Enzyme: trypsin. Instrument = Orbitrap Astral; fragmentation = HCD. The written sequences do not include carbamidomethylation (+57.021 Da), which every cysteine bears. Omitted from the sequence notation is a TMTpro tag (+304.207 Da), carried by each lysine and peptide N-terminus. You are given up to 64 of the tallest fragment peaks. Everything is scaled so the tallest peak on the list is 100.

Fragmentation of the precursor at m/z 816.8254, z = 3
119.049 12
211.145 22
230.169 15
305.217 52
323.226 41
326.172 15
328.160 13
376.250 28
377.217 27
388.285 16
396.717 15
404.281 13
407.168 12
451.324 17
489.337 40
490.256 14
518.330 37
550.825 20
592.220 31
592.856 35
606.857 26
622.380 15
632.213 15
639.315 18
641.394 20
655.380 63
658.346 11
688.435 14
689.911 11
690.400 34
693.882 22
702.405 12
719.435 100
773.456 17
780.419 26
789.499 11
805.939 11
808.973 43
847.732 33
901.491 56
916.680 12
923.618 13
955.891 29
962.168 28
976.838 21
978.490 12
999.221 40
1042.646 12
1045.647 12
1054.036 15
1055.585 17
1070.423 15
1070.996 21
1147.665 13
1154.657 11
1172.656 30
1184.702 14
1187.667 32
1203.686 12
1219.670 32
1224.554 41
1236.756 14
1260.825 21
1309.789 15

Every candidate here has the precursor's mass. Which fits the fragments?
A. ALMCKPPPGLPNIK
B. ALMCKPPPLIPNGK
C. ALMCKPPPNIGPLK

The answer is ALMCKPPPLIPNGK, option B. Matching the b and y ions to the spectrum gives 8 for A, 10 for B and 8 for C.

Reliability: very strong, 99%
Matched peaks: y4 (719.435) | b6++ (655.380) | b9++ (808.973) | b2 (489.337) | PPPLI internal (518.330) | b1 (376.250) | b5++ (606.857) | y1 (451.324) | y3 (622.380) | y9 (1236.756) | y7 (1042.646) | y4-NH3 (702.405)